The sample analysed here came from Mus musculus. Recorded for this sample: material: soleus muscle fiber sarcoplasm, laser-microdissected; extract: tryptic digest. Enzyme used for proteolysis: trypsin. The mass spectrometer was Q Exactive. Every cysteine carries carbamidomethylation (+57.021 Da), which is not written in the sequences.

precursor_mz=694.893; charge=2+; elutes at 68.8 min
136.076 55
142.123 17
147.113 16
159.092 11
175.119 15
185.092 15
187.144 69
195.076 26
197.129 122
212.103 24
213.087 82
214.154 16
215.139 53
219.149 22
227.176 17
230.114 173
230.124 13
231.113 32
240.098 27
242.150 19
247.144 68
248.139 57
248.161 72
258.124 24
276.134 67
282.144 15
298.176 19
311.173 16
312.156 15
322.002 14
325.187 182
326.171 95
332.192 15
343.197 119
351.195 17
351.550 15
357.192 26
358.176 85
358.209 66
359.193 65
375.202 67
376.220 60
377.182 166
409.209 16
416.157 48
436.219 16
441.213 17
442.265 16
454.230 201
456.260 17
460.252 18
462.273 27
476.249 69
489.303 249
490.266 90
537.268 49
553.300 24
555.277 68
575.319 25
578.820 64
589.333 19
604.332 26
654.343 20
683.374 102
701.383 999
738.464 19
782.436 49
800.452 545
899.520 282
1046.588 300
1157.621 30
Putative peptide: ITQFVVPDLQTK - near certain, 99%
Modified residues: none | Monoisotopic mass: 1387.7711 Da | Matched intensity: 87% | Protein: Titin (Ttn, A2ASS6) | Position in protein: 22519-22530 | Observed mass: 1387.771 Da | Order not shown by the fragments: I1-T2
Peak annotations: 147.113: y1 +K | 248.161: y2 +T | 376.220: y3 +Q | 489.303: y4 +L | 604.332: y5 +D | 701.383: y6 +P | 351.195: y6++ | 800.452: y7 +V | 899.520: y8 +V | 1046.588: y9 +F | 215.139: b2 +IT | 343.197: b3 +Q | 490.266: b4 +F | 589.333: b5 +V | 358.209: y3-H2O | 359.193: y3-NH3 | 683.374: y6-H2O | 782.436: y7-H2O | 1157.621: y10-NH3 | 578.820: y10-H2O++ | 197.129: b2-H2O | 325.187: b3-H2O | 326.171: b3-NH3 | 187.144: a2 | 462.273: a4 | 185.092: PD-CO internal | 212.103: TQ-H2O internal | 213.087: PD internal | 214.154: LQ-CO internal | 219.149: FV-CO internal | 230.114: TQ internal | 242.150: LQ internal | 247.144: FV internal | 248.139: QF-CO internal | 276.134: QF internal | 312.156: VPD internal | 375.202: QFV internal | 377.182: TQF internal | 454.230: PDLQ internal | 476.249: TQFV internal | 555.277: PDLQT internal